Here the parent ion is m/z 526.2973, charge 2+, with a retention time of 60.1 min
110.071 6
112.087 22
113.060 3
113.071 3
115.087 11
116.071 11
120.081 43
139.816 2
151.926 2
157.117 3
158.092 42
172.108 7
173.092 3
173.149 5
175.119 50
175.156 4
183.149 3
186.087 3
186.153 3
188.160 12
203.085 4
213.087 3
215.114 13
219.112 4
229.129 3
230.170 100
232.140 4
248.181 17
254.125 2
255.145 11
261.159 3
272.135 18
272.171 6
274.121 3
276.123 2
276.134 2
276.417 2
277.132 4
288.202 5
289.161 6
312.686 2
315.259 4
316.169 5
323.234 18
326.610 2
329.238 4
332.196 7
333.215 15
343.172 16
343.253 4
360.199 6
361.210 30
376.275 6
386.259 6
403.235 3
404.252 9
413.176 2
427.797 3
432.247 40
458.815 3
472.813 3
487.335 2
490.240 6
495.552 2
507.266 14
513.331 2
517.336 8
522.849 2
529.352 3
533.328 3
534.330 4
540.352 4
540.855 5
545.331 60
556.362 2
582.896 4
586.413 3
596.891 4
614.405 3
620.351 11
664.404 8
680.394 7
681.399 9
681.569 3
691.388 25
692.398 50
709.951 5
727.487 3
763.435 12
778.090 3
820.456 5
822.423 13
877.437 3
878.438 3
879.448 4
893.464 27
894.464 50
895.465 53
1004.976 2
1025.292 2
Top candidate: [TMT6plex]-MALFAGGR, firm, 99%
PTMs: a TMT 6/10/11-plex tag on the N-terminus; Monoisotopic mass: 1050.5847 Da; Precursor error: -4.4 ppm; Intensity explained: 59%; Residues whose order the peaks leave open: none
Labelled peaks:
mz,ion
175.119,y1
232.140,y2
289.161,y3
360.199,y4
507.266,y5
620.351,y6
691.388,y7
361.210,b1
432.247,b2
545.331,b3
692.398,b4
763.435,b5
820.456,b6
158.092,y1-17
215.114,y2-17
272.135,y3-17
343.172,y4-17
490.240,y5-17
333.215,a1
404.252,a2
517.336,a3
664.404,a4
186.087,int. AGG
219.112,int. FA
261.159,int. LF
276.134,int. FAG
332.196,int. ALF
403.235,int. ALFA
112.087,imm R-17
120.081,imm F
230.170,whole tag

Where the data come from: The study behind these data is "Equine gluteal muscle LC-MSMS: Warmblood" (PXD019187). Organism: Equus caballus. Sample details: strain: Warmblood; material: gluteus medius muscle; mixed groups: myofibrillar myopathy and control horses in one TMT10 set; extract: RIPA buffer protein extract, tryptic peptides. The digest was prepared with trypsin. Tandem mass spectra were obtained on Q Exactive HF.